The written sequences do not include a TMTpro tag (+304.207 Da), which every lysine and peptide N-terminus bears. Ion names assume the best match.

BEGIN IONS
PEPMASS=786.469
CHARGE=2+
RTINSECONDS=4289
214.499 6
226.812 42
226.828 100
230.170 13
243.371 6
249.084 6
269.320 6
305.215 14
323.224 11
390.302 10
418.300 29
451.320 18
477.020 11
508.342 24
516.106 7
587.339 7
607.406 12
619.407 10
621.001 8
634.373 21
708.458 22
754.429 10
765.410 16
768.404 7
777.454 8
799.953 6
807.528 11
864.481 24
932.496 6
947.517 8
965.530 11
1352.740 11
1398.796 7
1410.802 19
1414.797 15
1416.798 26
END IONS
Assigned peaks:
- y1, 451.320
- y2, 508.342
- y3, 607.406
- y4, 708.458
- y5, 807.528
- b1, 418.300
- b3, 634.373
- b4, 765.410
- b5, 864.481
- b6, 965.530
- b6-H2O, 947.517
- a1, 390.302
- intact tag, 305.215
Call: LTDMVTVGK (99%)
Monoisotopic mass: 1570.9250 Da; Intensity explained: 39%; Backbone bonds with an ion: 7 of 8; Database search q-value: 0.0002

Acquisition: Proteolysis was carried out with trypsin. The instrument was Orbitrap Fusion Lumos.